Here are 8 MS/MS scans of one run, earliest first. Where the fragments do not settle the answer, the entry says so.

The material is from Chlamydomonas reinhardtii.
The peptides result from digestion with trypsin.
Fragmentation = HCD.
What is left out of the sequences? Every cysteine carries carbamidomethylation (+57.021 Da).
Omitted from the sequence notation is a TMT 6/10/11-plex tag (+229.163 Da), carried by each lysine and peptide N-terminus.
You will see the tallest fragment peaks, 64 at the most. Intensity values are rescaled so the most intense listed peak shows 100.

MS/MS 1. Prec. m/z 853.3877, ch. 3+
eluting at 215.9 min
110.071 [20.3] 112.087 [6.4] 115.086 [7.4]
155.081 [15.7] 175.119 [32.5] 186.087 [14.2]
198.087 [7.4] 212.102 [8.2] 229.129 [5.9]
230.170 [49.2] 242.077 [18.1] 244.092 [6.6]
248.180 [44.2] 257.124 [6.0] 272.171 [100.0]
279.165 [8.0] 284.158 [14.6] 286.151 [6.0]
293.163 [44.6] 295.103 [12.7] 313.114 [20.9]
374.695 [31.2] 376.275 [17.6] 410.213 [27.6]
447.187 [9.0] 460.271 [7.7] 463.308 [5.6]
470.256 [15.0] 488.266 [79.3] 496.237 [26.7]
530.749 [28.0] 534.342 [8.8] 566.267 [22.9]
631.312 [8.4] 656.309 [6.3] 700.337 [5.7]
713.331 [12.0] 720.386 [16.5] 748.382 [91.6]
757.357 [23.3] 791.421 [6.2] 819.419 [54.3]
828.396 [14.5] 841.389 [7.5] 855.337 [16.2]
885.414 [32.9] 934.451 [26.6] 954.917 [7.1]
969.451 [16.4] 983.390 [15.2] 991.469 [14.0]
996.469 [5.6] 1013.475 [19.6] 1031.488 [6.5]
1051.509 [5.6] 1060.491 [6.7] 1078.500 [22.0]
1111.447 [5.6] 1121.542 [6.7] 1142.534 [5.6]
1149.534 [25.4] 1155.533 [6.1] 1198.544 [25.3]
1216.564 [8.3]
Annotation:
y1 175.119
y2 272.171
y7 631.312
y9 855.337
y11 983.390
y13 1111.447
b4 488.266
b6 748.382
b7 819.419
b8 934.451
b9 991.469
b10 1078.500
b11 1149.534
y8-H3PO4 700.337
y9-H3PO4 757.357
y10-H3PO4 828.396
y11-H3PO4 885.414
y13-H3PO4 1013.475
y16-H3PO4 1198.544
b4-H2O 470.256
b10-H2O 1060.491
a4 460.271
a6 720.386
a7 791.421
a11 1121.542
int(GGA) 186.087
int(AN[Deamidated]G) 244.092
int(GAGA) 257.124
int(PYAN[Deamidated]) 447.187
immonium R-NH3 112.087
cleaved tag 230.170
Interpretation: GGGSPYAN[Deamidated]GSALGGAGAGAGS[Phospho]GGGTSPR
Certainty: 90%
Bonds covered: 13 of 27 | Measured neutral mass: 2557.141 Da

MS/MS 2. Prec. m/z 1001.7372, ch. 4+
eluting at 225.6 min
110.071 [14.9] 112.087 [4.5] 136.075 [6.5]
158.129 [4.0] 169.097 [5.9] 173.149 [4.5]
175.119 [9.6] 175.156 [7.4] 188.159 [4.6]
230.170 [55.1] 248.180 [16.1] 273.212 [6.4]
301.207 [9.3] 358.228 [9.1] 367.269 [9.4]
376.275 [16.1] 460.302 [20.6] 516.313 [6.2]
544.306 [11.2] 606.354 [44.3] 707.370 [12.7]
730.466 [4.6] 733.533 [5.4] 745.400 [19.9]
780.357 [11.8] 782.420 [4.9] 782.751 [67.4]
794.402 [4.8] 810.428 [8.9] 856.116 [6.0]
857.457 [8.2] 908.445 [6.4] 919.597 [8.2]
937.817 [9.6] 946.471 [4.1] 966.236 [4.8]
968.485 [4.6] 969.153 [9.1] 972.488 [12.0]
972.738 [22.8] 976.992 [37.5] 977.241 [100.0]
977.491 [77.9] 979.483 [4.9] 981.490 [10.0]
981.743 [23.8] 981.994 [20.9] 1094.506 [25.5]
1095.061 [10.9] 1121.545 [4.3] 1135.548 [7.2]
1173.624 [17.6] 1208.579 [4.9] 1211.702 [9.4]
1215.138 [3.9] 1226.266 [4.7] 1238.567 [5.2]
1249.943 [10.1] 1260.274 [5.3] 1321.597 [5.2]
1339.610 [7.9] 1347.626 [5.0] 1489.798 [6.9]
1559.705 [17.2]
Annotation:
y1 376.275
y2 733.533
y2 2+ 367.269
y4 919.597
y4 2+ 460.302
y6 1211.702
y6 2+ 606.354
y8 1489.798
y8 2+ 745.400
y12 2+ 946.471
y14 2+ 1173.624
y14 3+ 782.751
b1 301.207
b2 358.228
b3 544.306
b4 707.370
b5 794.402
b6 908.445
b7 979.483
b8 1094.506
b10 1238.567
b11 1339.610
y15-H3PO4 2+ 1215.138
b11-H2O 1321.597
b13-H3PO4 1559.705
b13-H3PO4 2+ 780.357
b19-H3PO4 2+ 1208.579
b21-H3PO4 2+ 1347.626
a1 273.212
a3 516.313
prec-H3PO4 4+ 976.992
int(PKSEAD) 857.457
immonium H 110.071
immonium Y 136.075
cleaved tag 230.170
prec-H3PO4 4+ iso1 977.241
prec-H3PO4 4+ iso2 977.491
Interpretation: AGWYSNADSGTHT[Phospho]PKSEADYDYEGEKK with an M+1 precursor
Certainty: 95%
Bonds covered: 17 of 26 | Measured neutral mass: 4002.920 Da (M+1 peak)

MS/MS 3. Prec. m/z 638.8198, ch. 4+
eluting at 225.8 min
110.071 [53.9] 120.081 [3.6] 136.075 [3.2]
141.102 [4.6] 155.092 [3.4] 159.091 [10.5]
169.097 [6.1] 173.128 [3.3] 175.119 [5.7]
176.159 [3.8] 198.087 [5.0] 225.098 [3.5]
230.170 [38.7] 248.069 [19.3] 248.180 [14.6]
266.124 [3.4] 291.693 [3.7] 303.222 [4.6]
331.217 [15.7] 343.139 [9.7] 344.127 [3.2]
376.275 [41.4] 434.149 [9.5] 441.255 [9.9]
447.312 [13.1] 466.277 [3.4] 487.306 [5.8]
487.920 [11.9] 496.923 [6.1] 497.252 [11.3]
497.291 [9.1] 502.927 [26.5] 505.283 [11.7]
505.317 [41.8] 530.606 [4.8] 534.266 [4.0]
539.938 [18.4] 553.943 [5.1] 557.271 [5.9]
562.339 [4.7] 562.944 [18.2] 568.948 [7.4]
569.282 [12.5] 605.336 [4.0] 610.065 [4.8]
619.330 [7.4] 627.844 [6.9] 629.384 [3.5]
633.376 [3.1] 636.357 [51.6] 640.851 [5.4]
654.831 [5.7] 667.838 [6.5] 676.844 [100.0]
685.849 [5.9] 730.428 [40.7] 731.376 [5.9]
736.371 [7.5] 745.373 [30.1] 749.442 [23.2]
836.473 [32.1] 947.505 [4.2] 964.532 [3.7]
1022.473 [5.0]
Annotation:
y1 376.275
y2 505.317
y3 636.357
y4 749.442
y5 836.473
y6 964.532
b1 331.217
y2-H2O 487.306
y3-NH3 619.330
y6-NH3 947.505
b3-H3PO4 497.291
b6-H3PO4 2+ 441.255
b7-H3PO4 2+ 505.283
b10-H3PO4 2+ 676.844
b11-H3PO4 2+ 745.373
a1 303.222
int(HQ) 266.124
int(PMD) 344.127
immonium H 110.071
cleaved tag 230.170
Interpretation: TPS[Phospho]LRDQPMDHQSLMEK with an M+1 precursor
Certainty: 95%
Alternative assignments: T[Phospho]PSLRDQPMDHQSLMEK with an M+1 precursor (5%)
Positional isomers that this scan does not fully resolve.
Bonds covered: 7 of 16 | Measured neutral mass: 2551.250 Da (M+1 peak)

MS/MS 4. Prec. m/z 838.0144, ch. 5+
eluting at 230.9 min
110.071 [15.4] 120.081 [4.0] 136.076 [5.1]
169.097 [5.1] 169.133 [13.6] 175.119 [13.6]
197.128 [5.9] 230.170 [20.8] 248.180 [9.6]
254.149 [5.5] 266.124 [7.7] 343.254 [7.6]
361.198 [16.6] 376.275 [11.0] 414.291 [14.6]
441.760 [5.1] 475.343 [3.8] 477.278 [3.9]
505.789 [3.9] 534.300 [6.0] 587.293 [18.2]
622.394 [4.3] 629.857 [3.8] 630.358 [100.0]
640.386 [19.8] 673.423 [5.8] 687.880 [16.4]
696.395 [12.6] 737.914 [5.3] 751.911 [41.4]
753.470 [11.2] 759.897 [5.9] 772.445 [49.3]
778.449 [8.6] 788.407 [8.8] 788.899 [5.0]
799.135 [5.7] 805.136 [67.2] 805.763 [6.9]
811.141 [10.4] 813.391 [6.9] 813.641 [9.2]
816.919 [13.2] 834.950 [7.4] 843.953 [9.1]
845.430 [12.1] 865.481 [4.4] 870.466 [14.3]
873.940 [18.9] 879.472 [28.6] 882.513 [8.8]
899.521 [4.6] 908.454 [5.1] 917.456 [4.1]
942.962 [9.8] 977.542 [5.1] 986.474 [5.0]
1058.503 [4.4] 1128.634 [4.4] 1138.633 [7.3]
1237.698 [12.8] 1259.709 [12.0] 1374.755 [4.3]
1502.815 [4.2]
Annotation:
y1 175.119
y2 361.198
y4 587.293
y8 1259.709
y8 2+ 630.358
y11 2+ 759.897
y12 2+ 788.407
y13 2+ 816.919
y14 2+ 845.430
y15 2+ 873.940
y16 2+ 917.456
b1 343.254
b2 414.291
b4 640.386
b5 753.470
b6 882.513
b10 1138.633
b11 1237.698
b12 1374.755
b12 2+ 687.880
b13 1502.815
b13 2+ 751.911
b15 2+ 843.953
b16 2+ 879.472
y16-H2O 2+ 908.454
b15-H2O 2+ 834.950
b16-H2O 2+ 870.466
int(AP) 169.097
int(PV-CO) 169.133
int(PV) 197.128
int(PVG) 254.149
int(HQ) 266.124
int(PAFK) 673.423
int(PAFKPE) 899.521
immonium H 110.071
immonium F 120.081
cleaved tag 230.170
Interpretation: LAPELEAGGAVHQPSAPVGSSS[Phospho]SGGGGGSDPAFKPEWR with an M+1 precursor
Certainty: 25%
Alternative assignments: LAPELEAGGAVHQPSAPVGSS[Phospho]SSGGGGGSDPAFKPEWR with an M+1 precursor (25%); LAPELEAGGAVHQPSAPVGS[Phospho]SSSGGGGGSDPAFKPEWR with an M+1 precursor (25%); LAPELEAGGAVHQPSAPVGSSSS[Phospho]GGGGGSDPAFKPEWR with an M+1 precursor (15%)
Positional isomers that this scan does not fully resolve.
Measured neutral mass: 4185.036 Da (M+1 peak)

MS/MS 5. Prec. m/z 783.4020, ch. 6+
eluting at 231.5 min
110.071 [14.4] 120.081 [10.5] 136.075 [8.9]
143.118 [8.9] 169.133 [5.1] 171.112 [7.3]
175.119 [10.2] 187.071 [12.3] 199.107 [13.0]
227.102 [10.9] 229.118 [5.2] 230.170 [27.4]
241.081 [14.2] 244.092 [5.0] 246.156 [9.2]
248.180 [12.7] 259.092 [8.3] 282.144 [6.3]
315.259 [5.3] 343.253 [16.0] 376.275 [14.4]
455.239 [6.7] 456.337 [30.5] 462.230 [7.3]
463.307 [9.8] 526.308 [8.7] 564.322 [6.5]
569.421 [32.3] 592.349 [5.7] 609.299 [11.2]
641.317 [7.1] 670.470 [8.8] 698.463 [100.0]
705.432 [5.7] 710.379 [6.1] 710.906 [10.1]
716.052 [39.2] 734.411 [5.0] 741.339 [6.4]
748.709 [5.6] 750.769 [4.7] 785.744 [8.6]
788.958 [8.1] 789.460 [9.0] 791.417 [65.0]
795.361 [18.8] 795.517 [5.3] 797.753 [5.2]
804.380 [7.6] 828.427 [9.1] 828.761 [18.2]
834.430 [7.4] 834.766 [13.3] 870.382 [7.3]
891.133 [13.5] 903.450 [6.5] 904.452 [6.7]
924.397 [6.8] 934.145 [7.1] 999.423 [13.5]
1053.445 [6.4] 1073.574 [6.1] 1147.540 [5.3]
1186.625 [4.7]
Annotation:
y1 376.275
y2 463.307
y3 592.349
y4 705.432
y7 2+ 564.322
y16 3+ 748.709
b1 343.253
b2 456.337
b3 569.421
b4 698.463
b5 795.517
y10-H3PO4 2+ 710.906
y11-H3PO4 2+ 788.958
y16-H3PO4 2+ 1073.574
y18-H3PO4 2+ 1186.625
a1 315.259
a4 670.470
int(PPS) 282.144
immonium H 110.071
cleaved tag 230.170
y11-H3PO4 2+ iso1 789.460
Interpretation: IIIEPPSTTQEEEVEGLEPEPVEEDRPLT[Phospho]REHLESK with an M+2 precursor
Certainty: 85%
Bonds covered: 11 of 35 | Measured neutral mass: 4694.368 Da (M+2 peak)

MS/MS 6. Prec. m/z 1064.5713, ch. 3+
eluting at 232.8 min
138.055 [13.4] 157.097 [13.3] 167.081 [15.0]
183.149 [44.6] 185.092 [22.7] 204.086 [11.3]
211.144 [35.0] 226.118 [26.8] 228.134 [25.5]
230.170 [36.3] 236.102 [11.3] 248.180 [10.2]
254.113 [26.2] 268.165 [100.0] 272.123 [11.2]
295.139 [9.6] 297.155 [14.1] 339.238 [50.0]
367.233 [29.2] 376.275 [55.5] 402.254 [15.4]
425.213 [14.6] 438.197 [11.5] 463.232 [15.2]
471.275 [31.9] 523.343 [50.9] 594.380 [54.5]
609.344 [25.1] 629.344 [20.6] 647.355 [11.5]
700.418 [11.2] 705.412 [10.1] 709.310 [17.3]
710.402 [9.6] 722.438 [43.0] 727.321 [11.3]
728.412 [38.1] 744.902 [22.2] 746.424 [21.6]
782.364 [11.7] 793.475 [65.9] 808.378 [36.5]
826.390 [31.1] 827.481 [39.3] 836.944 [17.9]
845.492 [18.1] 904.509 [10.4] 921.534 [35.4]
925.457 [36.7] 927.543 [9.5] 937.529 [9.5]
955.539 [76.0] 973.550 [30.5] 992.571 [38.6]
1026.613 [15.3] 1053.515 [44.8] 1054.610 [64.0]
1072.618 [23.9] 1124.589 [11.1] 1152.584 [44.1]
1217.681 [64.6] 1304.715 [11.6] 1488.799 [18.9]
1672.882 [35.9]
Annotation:
y1 376.275
y2 523.343
y3 594.380
y4 722.438
y5 793.475
y6 921.534
y7 992.571
y9 1217.681
y9 2+ 609.344
y10 1304.715
y12 1488.799
y12 2+ 744.902
y14 1672.882
y14 2+ 836.944
b2 402.254
b5 727.321
b6 826.390
b7 925.457
b8 1053.515
b9 1152.584
y4-NH3 705.412
y6-NH3 904.509
b3-H3PO4 471.275
b5-H3PO4 629.344
b5-H2O 709.310
b6-H3PO4 728.412
b6-H2O 808.378
b7-H3PO4 827.481
b8-H3PO4 955.539
b9-H3PO4 1054.610
a9 1124.589
int(GV) 157.097
int(PS-H2O) 167.081
int(PL-CO) 183.149
int(PS) 185.092
int(PL) 211.144
int(PQ) 226.118
int(VQ) 228.134
int(SPS-H2O) 254.113
int(PLG) 268.165
int(SPS) 272.123
int(PQA) 297.155
int(VPLG) 367.233
int(PQAQ) 425.213
cleaved tag 230.170
Interpretation: TAS[Phospho]GTVVQVPLGVPSPSSPQAQAQAFK with an M+1 precursor
Certainty: 95%
Bonds covered: 17 of 26 | Measured neutral mass: 3190.692 Da (M+1 peak)

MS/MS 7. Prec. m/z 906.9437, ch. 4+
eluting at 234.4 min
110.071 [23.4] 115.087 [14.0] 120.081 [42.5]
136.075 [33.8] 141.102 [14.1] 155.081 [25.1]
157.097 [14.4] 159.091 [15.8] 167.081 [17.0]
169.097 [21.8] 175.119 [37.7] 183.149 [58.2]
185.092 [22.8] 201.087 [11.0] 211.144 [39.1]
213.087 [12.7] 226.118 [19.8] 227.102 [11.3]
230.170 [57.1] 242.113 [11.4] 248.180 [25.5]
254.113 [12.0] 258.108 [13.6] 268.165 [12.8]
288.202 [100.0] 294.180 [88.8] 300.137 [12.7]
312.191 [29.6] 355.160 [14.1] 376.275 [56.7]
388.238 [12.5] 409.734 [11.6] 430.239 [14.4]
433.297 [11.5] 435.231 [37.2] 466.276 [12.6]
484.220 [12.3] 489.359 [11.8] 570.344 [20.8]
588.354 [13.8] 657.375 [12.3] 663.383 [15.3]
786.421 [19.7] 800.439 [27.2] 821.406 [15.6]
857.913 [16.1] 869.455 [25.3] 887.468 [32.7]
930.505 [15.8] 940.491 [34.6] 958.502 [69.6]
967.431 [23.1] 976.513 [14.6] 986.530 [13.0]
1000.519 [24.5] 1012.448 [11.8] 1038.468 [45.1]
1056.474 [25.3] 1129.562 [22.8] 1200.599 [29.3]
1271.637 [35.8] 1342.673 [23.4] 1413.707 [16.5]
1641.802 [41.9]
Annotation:
y1 175.119
y2 288.202
y5 663.383
y6 800.439
y8 1000.519
y9 1129.562
y10 1200.599
y11 1271.637
y12 1342.673
y13 1413.707
y15 1641.802
y15 2+ 821.406
b2 388.238
b4 588.354
b8 1056.474
b4-H2O 570.344
b5-H3PO4 657.375
b6-H3PO4 786.421
b7-H3PO4 887.468
b7-H2O 967.431
b8-H3PO4 958.502
b8-H2O 1038.468
int(AP-CO) 141.102
int(GP) 155.081
int(VG) 157.097
int(PS-H2O) 167.081
int(AP) 169.097
int(PL-CO) 183.149
int(PS) 185.092
int(AE) 201.087
int(PL) 211.144
int(GPS) 242.113
int(PLT-H2O) 294.180
int(PMA) 300.137
int(PLT) 312.191
immonium H 110.071
immonium F 120.081
cleaved tag 230.170
Interpretation: SASLS[Phospho]ETAPLTVGPSSTSPMAAAAEAEHLFDLR with an M+1 precursor
Certainty: 90%
Alternative assignments: SAS[Phospho]LSETAPLTVGPSSTSPMAAAAEAEHLFDLR with an M+1 precursor (5%)
Positional isomers that this scan does not fully resolve.
Bonds covered: 14 of 32 | Measured neutral mass: 3623.746 Da (M+1 peak)

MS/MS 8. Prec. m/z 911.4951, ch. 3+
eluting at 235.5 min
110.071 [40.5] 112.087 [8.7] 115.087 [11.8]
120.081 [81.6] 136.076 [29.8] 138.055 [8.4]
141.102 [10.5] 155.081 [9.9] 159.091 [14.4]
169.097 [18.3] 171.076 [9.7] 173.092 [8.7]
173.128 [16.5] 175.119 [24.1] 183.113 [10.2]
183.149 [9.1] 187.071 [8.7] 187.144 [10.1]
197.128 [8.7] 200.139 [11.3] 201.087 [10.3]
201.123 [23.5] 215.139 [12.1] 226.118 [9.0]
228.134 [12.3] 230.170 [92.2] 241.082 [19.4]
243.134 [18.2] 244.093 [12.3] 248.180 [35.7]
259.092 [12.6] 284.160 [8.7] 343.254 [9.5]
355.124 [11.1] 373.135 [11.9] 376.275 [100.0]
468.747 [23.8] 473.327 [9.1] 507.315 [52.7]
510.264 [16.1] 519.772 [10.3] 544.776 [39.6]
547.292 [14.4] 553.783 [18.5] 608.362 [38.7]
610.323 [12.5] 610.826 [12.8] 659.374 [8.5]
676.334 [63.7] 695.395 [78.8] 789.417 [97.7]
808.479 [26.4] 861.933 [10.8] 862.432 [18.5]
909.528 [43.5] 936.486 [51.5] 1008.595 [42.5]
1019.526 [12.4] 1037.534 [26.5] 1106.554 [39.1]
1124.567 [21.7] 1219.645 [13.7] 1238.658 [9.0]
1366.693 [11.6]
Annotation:
y1 376.275
y2 507.315
y3 608.362
y4 695.395
y5 808.479
y6 909.528
y7 1008.595
b3 547.292
b4 676.334
b5 789.417
b6 936.486
b7 1037.534
b8 1124.567
b10 1366.693
b7-H2O 1019.526
b8-H2O 1106.554
b9-H2O 1219.645
int(SL-CO) 173.128
int(SL-H2O) 183.113
int(TL-CO) 187.144
int(TL-H2O) 197.128
int(NI-CO) 200.139
int(SL) 201.123
int(TL) 215.139
int(NI) 228.134
int(EE-H2O) 241.082
int(EI) 243.134
int(EN) 244.093
int(EE) 259.092
int(EEN-H2O) 355.124
int(EEN) 373.135
immonium F 120.081
cleaved tag 230.170
Interpretation: STEEIFTSLEENIVTLSTMK with an M+2 precursor
Certainty: 98%
Bonds covered: 14 of 19 | Measured neutral mass: 2731.463 Da (M+2 peak)